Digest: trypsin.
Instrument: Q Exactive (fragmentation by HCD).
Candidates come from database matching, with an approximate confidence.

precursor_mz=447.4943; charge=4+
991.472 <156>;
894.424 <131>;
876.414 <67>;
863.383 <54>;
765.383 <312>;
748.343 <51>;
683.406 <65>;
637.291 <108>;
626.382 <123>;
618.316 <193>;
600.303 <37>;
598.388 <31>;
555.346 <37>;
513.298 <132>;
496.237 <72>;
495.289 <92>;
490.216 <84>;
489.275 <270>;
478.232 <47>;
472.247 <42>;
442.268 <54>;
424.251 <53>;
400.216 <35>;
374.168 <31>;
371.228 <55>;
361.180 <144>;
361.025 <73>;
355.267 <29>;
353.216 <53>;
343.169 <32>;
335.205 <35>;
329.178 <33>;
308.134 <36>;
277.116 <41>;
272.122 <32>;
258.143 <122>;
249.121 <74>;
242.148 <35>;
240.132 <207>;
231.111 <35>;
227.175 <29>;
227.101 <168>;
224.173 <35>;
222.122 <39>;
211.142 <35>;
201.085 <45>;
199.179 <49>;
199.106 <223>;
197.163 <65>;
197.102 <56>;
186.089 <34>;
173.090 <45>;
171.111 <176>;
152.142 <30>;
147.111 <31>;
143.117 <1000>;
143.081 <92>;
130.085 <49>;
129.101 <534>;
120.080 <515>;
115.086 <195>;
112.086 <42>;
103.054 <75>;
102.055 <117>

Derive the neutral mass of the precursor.
With 1.00728 as the proton mass, (m/z − 1.00728) × 4 = 1785.948 Da.

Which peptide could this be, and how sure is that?
GLAAEKLLPEFEGREK, 99%

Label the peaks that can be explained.
143.117 [a2], 129.101 [y1-H2O], 120.080 [immonium F], 765.383 [y6], 489.275 [y4], 199.106 [internal PE-CO], 115.086 [internal AA-CO], 618.316 [y5], 171.111 [b2], 227.101 [internal PE], 991.472 [y8], 894.424 [y7], 258.143 [y2-H2O], 102.055 [immonium E], 143.081 [internal AA], 249.121 [internal EF-CO], 496.237 [y8++], 876.414 [y7-H2O], 683.406 [b7], 371.228 [internal EKL], 353.216 [internal EKL-H2O], 199.179 [internal LL-CO], 130.085 [y1-NH3], 201.085 [internal AE], 173.090 [internal AE-CO], 472.247 [y4-NH3], 112.086 [immonium R-NH3], 277.116 [internal EF], 600.303 [y5-H2O], 211.142 [internal LP], 242.148 [b3], 400.216 [internal AAEK], 329.178 [internal AEK], 272.122 [internal AAE], 343.169 [internal EGR], 374.168 [internal PEF], 147.111 [y1], 227.175 [internal LL], 355.267 [internal KLL]

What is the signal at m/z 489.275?
You are looking at y4 at m/z 489.275, which corresponds to the last 4 residues (GREK), charge 1+.

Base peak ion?
Peak m/z 143.117 -> a2: the first 2 residues (GL), charge 1+, minus CO.